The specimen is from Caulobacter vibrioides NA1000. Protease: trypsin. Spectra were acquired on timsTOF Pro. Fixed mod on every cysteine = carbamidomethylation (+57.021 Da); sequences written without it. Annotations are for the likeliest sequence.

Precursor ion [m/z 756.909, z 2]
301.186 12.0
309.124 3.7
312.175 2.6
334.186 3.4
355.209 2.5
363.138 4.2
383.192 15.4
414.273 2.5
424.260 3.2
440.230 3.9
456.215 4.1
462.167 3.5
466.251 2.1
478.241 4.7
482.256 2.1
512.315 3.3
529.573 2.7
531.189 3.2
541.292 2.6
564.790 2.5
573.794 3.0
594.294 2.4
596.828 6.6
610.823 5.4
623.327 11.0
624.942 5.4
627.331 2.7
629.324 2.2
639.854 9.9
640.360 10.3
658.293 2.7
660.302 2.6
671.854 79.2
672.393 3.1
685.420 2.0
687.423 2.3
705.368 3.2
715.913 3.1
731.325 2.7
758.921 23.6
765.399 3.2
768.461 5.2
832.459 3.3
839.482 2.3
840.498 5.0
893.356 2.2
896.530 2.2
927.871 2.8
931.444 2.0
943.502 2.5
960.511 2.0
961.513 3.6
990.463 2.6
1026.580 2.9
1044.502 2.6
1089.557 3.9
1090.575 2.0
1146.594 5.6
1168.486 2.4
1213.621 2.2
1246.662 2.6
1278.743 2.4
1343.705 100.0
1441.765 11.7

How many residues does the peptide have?
Peptide length = 16 residues.

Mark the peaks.
671.85: y14++, 383.19: int PVGE, 301.19: y3, 1441.77: y15, 623.33: y13++, 640.36: y14-CH4SO++ isotope, 639.85: y14-CH4SO++, 1146.59: y12, 768.46: y8-CH4SO, 1089.56: y11, 832.46: y8, 424.26: b5, 573.79: y12++, 414.27: y4, 564.79: y12-H2O++, 943.50: y10-NH3, 685.42: y7, 960.51: y10

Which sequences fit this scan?
AVPVGEGAM(+15.99)ASLIGPK [99%]

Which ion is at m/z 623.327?
The annotation at m/z 623.327 is y13++, which stands for the last 13 residues (VGEGAMASLIGPK), charge 2+.